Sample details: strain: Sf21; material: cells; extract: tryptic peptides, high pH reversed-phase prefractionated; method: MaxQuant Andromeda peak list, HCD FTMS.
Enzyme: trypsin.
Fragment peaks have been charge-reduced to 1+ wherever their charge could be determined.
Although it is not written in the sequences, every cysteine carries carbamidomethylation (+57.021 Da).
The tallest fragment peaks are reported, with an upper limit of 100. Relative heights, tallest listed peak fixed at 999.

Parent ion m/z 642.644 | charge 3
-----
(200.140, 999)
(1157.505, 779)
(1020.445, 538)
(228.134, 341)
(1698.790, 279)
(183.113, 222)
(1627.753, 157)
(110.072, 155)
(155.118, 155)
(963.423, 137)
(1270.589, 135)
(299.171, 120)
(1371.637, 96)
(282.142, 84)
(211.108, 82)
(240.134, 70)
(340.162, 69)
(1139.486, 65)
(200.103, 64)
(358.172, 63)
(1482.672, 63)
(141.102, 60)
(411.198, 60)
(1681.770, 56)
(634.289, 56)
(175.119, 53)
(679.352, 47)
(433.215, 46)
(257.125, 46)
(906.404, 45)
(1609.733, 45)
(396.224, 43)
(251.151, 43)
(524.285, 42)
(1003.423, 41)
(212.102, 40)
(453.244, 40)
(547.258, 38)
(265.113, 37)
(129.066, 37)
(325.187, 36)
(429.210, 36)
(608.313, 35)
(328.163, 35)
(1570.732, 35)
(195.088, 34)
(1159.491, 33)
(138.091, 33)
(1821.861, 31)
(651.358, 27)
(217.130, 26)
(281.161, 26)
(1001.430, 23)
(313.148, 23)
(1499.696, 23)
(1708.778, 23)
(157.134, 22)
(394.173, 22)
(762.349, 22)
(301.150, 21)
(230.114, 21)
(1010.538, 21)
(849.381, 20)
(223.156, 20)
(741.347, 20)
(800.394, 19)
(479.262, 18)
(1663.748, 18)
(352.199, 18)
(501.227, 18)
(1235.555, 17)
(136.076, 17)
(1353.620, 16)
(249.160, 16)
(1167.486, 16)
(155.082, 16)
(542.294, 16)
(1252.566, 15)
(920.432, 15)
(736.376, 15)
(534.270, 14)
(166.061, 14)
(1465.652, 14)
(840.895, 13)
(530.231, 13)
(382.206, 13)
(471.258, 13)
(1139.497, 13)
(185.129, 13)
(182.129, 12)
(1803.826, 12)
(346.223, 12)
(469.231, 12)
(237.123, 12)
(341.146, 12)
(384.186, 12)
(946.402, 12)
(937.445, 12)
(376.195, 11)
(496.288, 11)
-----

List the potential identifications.
NLAGAQTIHGGGSQSNGSNR (secure, 99%)

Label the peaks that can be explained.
{"200.140": "a2", "1157.505": "y12", "1020.445": "y11", "228.134": "b2", "1698.790": "y18", "1627.753": "y17", "110.072": "immonium H", "963.423": "y10", "1270.589": "y13", "299.171": "b3", "1371.637": "y14", "282.142": "b3-NH3", "211.108": "b2-NH3", "200.103": "AQ internal", "358.172": "GAQT internal", "1482.672": "y15-NH3", "1681.770": "y18-NH3", "634.289": "y6", "175.119": "y1", "433.215": "y4", "257.125": "GAQ internal", "906.404": "y9", "1609.733": "y17-H2O", "251.151": "IH internal", "1003.423": "y11-NH3", "212.102": "QT-H2O internal", "547.258": "y5", "129.066": "AG internal", "328.163": "AGAQ internal", "1570.732": "y16", "195.088": "HG internal", "281.161": "b3-H2O", "1499.696": "y15", "157.134": "LA-CO internal", "762.349": "y7", "301.150": "AQT internal", "230.114": "QT internal", "849.381": "y8", "223.156": "IH-CO internal", "741.347": "y15-H2O^2+", "352.199": "TIH internal", "1353.620": "y14-H2O", "840.895": "y18-H2O^2+", "530.231": "y5-NH3", "1139.497": "y12-H2O", "185.129": "LA internal", "946.402": "y10-NH3", "376.195": "y3"}

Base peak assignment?
m/z 200.140: a2, the first 2 residues (NL), charge 1+, minus CO.

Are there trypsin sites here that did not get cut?
Missed cleavages: none.

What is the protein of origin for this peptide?
SFRICE_008279 (SFRICE_008279, A0A2H1WYU6, Spodoptera frugiperda), residues 324 to 343.